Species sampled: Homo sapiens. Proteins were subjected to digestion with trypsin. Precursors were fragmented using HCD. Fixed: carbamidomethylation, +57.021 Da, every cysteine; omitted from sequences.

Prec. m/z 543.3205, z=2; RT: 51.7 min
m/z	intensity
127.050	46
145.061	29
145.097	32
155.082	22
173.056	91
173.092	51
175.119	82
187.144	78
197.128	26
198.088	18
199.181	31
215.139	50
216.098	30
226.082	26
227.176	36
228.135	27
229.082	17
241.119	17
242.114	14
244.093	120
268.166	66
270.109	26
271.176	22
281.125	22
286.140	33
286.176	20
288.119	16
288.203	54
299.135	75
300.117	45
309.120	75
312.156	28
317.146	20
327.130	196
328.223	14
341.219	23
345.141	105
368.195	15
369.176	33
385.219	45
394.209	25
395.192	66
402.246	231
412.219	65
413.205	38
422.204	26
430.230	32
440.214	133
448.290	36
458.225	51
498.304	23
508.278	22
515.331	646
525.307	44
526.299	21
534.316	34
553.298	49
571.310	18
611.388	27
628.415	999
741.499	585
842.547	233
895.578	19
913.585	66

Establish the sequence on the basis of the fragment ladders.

Precursor m/z 543.3205 at 2+ works out to 1084.626 Da neutral mass.

y ladder, read from the C-terminal end, beginning with water plus a proton (19.018):
y1 175.119: +156.101 = R
y2 288.203: +113.084 = L/I
y3 402.246: +114.043 = N
y4 515.331: +113.085 = L/I
y5 628.415: +113.084 = L/I
y6 741.499: +113.084 = L/I
y7 842.547: +101.048 = T
y8 913.585: +71.038 = A
MH+ exceeds the last y ion by 172.05, corresponding to a mass that would fit D + G

b series, read from the N-terminus, starting from a proton (1.007):
b2 173.056: +172.049 = a mass that would fit D + G
b3 244.093: +71.037 = A
b4 345.141: +101.048 = T
b5 458.225: +113.084 = L/I
b6 571.310: +113.085 = L/I

From these steps alone: [gap 172.049]ATLLLNLR. I and L are not distinguished.

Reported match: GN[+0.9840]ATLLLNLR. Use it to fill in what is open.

- GN[+0.9840]: calculated 172.048, observed 172.049
Its calculated mass is 1084.624 Da, and the precursor gives 1084.626.

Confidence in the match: almost certain
Marked peaks:
ion	m/z
y5	628.415
y4	515.331
y6	741.499
y7	842.547
y3	402.246
b4-H2O	327.130
b5-H2O	440.214
b3	244.093
b4	345.141
b2	173.056
y1	175.119
int TL-CO	187.144
int ATL-H2O	268.166
y8	913.585
y2	288.203
int AT	173.092
b5	458.225
int TL	215.139
b6-H2O	553.298
y3-NH3	385.219
int LL	227.176
y8-H2O++	448.290
p-H2O++	534.316
a5	430.230
int AT-CO	145.097
int LL-CO	199.181
a3	216.098
a2	145.061
y5-NH3	611.388
int LN	228.135
b3-H2O	226.082
int N[+0.9840]AT-H2O	270.109
int TL-H2O	197.128
int LLN	341.219
y4-NH3	498.304
int AT-H2O	155.082
y2-NH3	271.176
int ATL	286.176
a4	317.146
y8-H2O	895.578
b6	571.310
int N[+0.9840]AT	288.119
int TLL	328.223